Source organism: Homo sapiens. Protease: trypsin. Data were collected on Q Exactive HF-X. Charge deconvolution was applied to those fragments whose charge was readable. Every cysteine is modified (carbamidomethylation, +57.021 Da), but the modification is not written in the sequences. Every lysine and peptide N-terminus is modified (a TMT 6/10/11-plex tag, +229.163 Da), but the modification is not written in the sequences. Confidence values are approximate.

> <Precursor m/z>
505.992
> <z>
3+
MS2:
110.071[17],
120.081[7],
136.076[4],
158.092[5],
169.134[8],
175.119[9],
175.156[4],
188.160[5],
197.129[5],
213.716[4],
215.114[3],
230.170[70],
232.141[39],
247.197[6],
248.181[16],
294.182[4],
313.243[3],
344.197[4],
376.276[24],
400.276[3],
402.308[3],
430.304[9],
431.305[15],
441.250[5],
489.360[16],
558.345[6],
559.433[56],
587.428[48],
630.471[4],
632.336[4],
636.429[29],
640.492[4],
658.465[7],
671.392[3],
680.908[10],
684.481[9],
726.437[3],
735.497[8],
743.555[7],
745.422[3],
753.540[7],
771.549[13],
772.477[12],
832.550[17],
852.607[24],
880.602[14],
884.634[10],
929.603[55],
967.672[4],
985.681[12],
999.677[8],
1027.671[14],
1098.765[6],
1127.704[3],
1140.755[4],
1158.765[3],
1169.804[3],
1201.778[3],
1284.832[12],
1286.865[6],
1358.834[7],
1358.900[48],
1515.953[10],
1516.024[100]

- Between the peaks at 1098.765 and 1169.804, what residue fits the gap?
  The gap comes to 71.039. The residue that fits is alanine (A), residue mass 71.037.

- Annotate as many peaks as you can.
  175.119 -> y1 +R; 232.141 -> y2 +G; 632.336 -> y6; 745.422 -> y7 +L; 587.428 -> b1 +K; 658.465 -> b2 +A; 771.549 -> b3 +L; 884.634 -> b4 +L; 985.681 -> b5 +T; 1098.765 -> b6 +L; 1169.804 -> b7 +A; 1284.832 -> b8 +D; 158.092 -> y1-NH3; 215.114 -> y2-NH3; 753.540 -> b3-H2O; 967.672 -> b5-H2O; 559.433 -> a1; 630.471 -> a2; 743.555 -> a3; 230.170 -> cleaved tag

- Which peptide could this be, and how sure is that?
  KALLTLADGR (very strong, 99%)

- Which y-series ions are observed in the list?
  y1, y2, y6 and y7.

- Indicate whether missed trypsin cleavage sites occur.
  Total missed: 1 (after K1).

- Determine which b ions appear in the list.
  b1, b2, b3, b4, b5, b6, b7 and b8.

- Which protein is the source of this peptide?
  Annexin A3 (ANXA3, P12429), residues 154 to 163.